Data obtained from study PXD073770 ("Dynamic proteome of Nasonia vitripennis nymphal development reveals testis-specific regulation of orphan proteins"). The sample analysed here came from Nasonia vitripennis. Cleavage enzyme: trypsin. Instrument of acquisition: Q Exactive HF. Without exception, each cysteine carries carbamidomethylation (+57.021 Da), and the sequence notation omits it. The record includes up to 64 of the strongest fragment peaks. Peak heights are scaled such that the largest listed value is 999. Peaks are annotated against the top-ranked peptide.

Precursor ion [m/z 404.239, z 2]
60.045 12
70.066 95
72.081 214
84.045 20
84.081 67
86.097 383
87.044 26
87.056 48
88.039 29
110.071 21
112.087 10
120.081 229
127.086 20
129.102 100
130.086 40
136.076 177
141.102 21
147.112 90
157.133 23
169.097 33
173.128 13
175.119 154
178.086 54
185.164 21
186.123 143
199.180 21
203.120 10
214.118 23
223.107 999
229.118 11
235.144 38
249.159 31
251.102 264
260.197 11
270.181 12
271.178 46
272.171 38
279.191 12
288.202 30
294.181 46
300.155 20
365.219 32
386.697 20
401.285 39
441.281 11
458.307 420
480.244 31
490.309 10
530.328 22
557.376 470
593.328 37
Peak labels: y1 at 175.119, y2 at 288.202, y3 at 401.285, y4 at 458.307, y5 at 557.376, y5²⁺ at 279.191, b2 at 251.102, y2-NH3 at 271.178, y4-NH3 at 441.281, a1 at 60.045, a2 at 223.107, internal-VGL at 270.181, V immonium at 72.081, L/I immonium at 86.097, R-NH3 immonium at 112.087, Y immonium at 136.076
Peptide: SYVGLLR - near certain
Calculated monoisotopic mass: 806.4650 Da
Matched intensity: 68%
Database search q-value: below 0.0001
Organism: Nasonia vitripennis
Neutral mass: 806.463 Da
Order taken from the database: S1-Y2